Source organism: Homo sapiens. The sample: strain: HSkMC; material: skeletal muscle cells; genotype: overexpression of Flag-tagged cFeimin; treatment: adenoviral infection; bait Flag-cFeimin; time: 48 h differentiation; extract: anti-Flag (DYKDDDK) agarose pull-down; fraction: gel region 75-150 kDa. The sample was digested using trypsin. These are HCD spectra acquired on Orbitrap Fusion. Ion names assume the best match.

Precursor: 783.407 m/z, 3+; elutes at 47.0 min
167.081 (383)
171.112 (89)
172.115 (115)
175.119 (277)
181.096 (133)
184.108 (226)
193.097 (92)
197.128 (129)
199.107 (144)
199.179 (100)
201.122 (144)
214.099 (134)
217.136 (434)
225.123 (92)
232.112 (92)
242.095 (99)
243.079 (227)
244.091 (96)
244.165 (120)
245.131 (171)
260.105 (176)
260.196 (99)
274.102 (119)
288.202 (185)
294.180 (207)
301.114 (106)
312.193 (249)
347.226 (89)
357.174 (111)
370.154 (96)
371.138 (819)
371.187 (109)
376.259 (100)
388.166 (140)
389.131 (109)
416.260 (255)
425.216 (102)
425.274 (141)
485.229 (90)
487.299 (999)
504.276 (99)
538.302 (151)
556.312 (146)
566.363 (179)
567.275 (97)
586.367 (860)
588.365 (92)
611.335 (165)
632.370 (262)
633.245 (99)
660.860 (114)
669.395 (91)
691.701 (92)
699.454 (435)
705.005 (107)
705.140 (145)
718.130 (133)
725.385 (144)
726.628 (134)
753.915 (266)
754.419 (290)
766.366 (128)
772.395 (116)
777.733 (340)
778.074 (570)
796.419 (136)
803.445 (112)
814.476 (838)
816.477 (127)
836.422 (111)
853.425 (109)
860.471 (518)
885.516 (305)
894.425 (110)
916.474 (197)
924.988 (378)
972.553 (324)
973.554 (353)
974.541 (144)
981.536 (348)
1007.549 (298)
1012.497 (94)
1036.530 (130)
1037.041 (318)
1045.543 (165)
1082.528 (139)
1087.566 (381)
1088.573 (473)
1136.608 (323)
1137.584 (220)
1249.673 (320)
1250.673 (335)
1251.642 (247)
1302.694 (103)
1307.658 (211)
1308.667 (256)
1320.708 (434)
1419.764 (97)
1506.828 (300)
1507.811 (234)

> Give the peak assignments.
260.196: y2
347.226: y3
357.174: internal LEN
504.276: y8^2+
632.370: y5
660.860: y11^2+
753.915: y13^2+
754.419: y13^2+ isotope
777.733: p-NH3^3+
778.074: p-NH3^3+ isotope
803.445: y14^2+
860.471: y7
916.474: y16-NH3^2+
924.988: y16^2+
981.536: y17^2+
1007.549: y8
1037.041: y18-NH3^2+
1045.543: y18^2+
1136.608: y9
1249.673: y10
1250.673: y10 isotope
1302.694: y11-H2O
1320.708: y11
1419.764: y12
1506.828: y13

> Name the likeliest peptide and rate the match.
(pyro)-QM(ox)QLENVSVALEFLDRESIK
Reliability: fairly high, 90%
Apparently also in the isolation window: MLPTIIADNAGYDSADLVAQLR [z=3] - y1 175.119, b2 245.131, y2 288.202, y3 416.260, y4 487.299, b5 556.312, y5 586.367, b6 669.395, y6 699.454, y7 814.476, y8 885.516, y10 1087.566, y12 1307.658